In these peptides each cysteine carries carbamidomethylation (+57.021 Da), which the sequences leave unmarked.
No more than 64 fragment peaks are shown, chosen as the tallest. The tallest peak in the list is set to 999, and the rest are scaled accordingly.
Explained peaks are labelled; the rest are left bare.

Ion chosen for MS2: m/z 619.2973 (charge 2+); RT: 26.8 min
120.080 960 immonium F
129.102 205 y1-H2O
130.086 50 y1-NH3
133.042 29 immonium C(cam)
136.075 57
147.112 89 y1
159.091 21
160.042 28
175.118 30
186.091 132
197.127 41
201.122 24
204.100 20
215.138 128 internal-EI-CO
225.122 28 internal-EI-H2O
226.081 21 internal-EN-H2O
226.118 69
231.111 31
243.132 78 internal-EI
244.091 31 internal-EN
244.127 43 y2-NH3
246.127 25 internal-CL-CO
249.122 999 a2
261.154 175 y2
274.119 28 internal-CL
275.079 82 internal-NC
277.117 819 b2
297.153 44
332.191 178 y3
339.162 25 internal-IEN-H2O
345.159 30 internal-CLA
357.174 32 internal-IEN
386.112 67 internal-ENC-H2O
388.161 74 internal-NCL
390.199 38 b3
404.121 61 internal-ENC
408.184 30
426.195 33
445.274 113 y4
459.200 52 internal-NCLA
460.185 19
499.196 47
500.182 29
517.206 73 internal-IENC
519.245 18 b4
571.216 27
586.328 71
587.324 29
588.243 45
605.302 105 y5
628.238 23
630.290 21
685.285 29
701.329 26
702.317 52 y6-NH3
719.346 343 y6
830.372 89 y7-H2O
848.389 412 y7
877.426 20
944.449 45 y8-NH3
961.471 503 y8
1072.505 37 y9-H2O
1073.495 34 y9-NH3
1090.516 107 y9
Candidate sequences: {"FEIENCLANK": "very strong, 99%"}
Chemical formula: C53H84N14O18S; Theoretical neutral mass: 1236.5809 Da; Precursor error: -0.7 ppm; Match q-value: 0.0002; Organism: Homo sapiens; Precursor neutral mass: 1236.580 Da

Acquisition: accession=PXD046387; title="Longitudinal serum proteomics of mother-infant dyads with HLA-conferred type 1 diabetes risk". The sample material stems from Homo sapiens. Sample details: material: serum; clinical group: HLA-conferred type 1 diabetes risk; time: time of delivery. Peptides were produced with trypsin as the protease. How were the spectra acquired? On Q Exactive HF, using HCD.